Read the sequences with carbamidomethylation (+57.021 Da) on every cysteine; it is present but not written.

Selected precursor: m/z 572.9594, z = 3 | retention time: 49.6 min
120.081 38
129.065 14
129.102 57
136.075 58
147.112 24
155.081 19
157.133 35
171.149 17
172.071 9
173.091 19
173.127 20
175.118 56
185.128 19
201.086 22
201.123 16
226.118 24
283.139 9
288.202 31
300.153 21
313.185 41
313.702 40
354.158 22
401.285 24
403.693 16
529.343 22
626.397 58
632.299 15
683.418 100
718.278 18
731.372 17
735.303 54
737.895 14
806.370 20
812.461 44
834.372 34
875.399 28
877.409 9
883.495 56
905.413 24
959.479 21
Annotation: 175.118 [y1 +R]; 288.202 [y2 +L]; 401.285 [y3 +I]; 529.343 [y4 +Q]; 626.397 [y5 +P]; 313.702 [y5++]; 683.418 [y6 +G]; 812.461 [y7 +E]; 883.495 [y8 +A]; 735.303 [b6]; 834.372 [b7 +V]; 905.413 [b8 +A]; 718.278 [b6-NH3]; 806.370 [a7]; 877.409 [a8]; 155.081 [int(GP)]; 173.091 [int(AE-CO)]; 201.086 [int(AE)]; 226.118 [int(PQ)]; 283.139 [int(GPQ)]; 300.153 [int(VAE)]; 136.075 [Imm-Y]
Best candidate: NEGRDYVAEGPQILR - 0.98
PTMs: none
Formula: C73H117N23O25
Calculated monoisotopic mass: 1715.8591 Da
Precursor error: -1.6 ppm
Bonds covered: 9 of 14
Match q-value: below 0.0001
Taxon: Phaeocystis antarctica

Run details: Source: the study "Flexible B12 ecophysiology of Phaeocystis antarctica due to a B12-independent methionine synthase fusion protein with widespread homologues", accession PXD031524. Organism(s): Phaeocystis antarctica. Tryptic digests of culture proteins; trap and C18 reverse-phase nano-LC (140 min gradient) on a Q Exactive Orbitrap, data-dependent top-10 MS2, label-free. Proteins were proteolysed with trypsin. Analysis was carried out on Q Exactive.